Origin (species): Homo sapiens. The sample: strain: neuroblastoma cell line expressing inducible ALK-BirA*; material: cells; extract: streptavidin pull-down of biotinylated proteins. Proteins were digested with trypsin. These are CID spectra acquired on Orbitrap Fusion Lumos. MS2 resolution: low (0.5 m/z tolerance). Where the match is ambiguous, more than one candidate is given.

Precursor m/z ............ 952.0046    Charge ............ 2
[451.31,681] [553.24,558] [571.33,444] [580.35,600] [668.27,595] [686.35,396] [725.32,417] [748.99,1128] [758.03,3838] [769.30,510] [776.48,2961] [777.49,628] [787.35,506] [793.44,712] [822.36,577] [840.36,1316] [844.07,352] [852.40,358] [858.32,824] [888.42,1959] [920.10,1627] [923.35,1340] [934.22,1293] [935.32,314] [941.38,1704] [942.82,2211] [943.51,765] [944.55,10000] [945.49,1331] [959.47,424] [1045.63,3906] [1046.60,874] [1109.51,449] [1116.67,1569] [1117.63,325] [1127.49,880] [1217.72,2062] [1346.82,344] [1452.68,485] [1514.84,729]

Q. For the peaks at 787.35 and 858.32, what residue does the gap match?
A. For a gap of 70.97, the match is alanine (A), with residue mass 71.04.

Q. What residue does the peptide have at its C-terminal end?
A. Lysine, K.

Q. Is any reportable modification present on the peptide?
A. Yes, it bears a TMTpro tag on K16.

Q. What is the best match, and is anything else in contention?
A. {"SETAPAETATPAPVEK(+304.21)": "very high"}

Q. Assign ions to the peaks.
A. 451.31 [y1]; 580.35 [y2]; 668.27 [b7-H2O]; 686.35 [b7]; 748.99 [y12-H2O^2]; 758.03 [y12^2]; 769.30 [b8-H2O]; 776.48 [y4]; 777.49 [y4 iso1]; 787.35 [b8]; 793.44 [y13^2]; 840.36 [b9-H2O]; 844.07 [y14^2]; 858.32 [b9]; 941.38 [b10-H2O]; 942.82 [precursor-H2O^2]; 944.55 [y6]; 945.49 [y6 iso1]; 959.47 [b10]; 1045.63 [y7]; 1046.60 [y7 iso1]; 1109.51 [b12-H2O]; 1116.67 [y8]; 1117.63 [y8 iso1]; 1127.49 [b12]; 1217.72 [y9]; 1346.82 [y10]; 1452.68 [b15]; 1514.84 [y12]

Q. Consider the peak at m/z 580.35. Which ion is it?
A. Peak m/z 580.35 -> y2: the last 2 residues (EK), charge 1+.

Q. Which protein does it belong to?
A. Histone H1.5 (H1-5, P16401), residues 2 to 17.

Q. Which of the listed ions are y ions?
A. y1, y2, y4, y6, y7, y8, y9, y10, y12, y13 and y14.

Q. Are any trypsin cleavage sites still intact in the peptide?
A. Zero.